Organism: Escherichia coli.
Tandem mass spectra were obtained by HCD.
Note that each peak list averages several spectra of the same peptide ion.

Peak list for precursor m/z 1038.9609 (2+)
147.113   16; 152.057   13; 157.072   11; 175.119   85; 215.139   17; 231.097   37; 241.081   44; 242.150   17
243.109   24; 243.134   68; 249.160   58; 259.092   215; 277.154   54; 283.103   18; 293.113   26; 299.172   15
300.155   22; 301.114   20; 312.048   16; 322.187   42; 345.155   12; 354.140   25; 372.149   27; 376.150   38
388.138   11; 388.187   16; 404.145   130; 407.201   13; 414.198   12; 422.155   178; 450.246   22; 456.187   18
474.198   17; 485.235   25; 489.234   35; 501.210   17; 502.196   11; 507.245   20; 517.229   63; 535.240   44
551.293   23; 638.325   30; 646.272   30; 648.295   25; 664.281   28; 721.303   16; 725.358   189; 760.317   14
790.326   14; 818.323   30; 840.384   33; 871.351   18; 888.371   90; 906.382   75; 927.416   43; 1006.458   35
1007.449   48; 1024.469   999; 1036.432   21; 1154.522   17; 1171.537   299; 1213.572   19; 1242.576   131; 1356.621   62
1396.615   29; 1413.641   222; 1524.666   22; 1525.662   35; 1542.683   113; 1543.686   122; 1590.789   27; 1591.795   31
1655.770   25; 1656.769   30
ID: EEYLEGNAFPSDSSTQFR (confidence 99%)
Mods: none; Formula: C90H129N23O34; Cleavages seen: 16 of 17; Stretches of unproven order: none
Identified fragments:
175.12 y1 +R
322.19 y2 +F
450.25 y3 +Q
551.29 y4 +T
638.33 y5 +S
725.36 y6 +S
840.38 y7 +D
927.42 y8 +S
1024.47 y9 +P
1171.54 y10 +F
1242.58 y11 +A
1356.62 y12 +N
1413.64 y13 +G
1542.68 y14 +E
1655.77 y15 +L
259.09 b2 +EE
422.16 b3 +Y
535.24 b4 +L
664.28 b5 +E
721.30 b6 +G
906.38 b8 +NA
1006.46 y9-H2O
1007.45 y9-NH3
1396.62 y13-NH3
1524.67 y14-H2O
1525.66 y14-NH3
241.08 b2-H2O
404.15 b3-H2O
517.23 b4-H2O
646.27 b5-H2O
818.32 b7-NH3
888.37 b8-H2O
1036.43 b9-NH3
231.10 a2
507.25 a4
215.14 int(LE-CO)
243.11 int(GNA)
243.13 int(LE)
249.16 int(YL-CO)
277.15 int(YL)
283.10 int(EGN-H2O)
293.11 int(EY)
300.16 int(LEG)
301.11 int(EGN)
372.15 int(EGNA)
414.20 int(LEGN)
1543.69 y14 M+1
1656.77 y15 M+1